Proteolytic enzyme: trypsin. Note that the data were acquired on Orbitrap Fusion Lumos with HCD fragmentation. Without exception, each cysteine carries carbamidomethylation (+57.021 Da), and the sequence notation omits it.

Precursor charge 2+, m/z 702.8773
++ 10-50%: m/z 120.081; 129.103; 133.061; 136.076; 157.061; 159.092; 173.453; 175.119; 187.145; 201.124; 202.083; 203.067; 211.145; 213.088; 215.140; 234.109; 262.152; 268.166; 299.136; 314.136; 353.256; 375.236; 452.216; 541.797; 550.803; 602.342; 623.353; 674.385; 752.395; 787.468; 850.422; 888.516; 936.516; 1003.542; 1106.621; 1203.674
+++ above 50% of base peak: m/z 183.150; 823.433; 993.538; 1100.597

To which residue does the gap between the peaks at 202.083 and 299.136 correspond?
The distance between the peaks is 97.053, which fits the residue mass of proline (P), 97.053.

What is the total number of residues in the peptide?
A total of 13 residues.

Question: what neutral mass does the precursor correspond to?
1403.740 Da. Working: subtract the proton mass 1.00728 from the m/z, then multiply by 2.

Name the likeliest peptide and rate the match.
SNPLGLAEFTLSR, probability 98%

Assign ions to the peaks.
175.12 y1 | 262.15 y2 | 375.24 y3 | 623.35 y5 | 752.40 y6 | 823.43 y7 | 936.52 y8 | 993.54 y9 | 1106.62 y10 | 1203.67 y11 | 602.34 y11 2+ | 202.08 b2 | 299.14 b3 | 452.22 b5-NH3 | 183.15 internal PL-CO | 187.15 internal TL-CO | 201.12 internal LS | 211.15 internal PL | 215.14 internal TL | 268.17 internal PLG | 120.08 imm F
Further peaks fit a co-eluting peptide: SDVPDTLAEVLSR, 2+, precursor 701.36. Ions: 203.07 b2 | 674.39 y6 | 787.47 y7 | 888.52 y8 | 1003.54 y9 | 1100.60 y10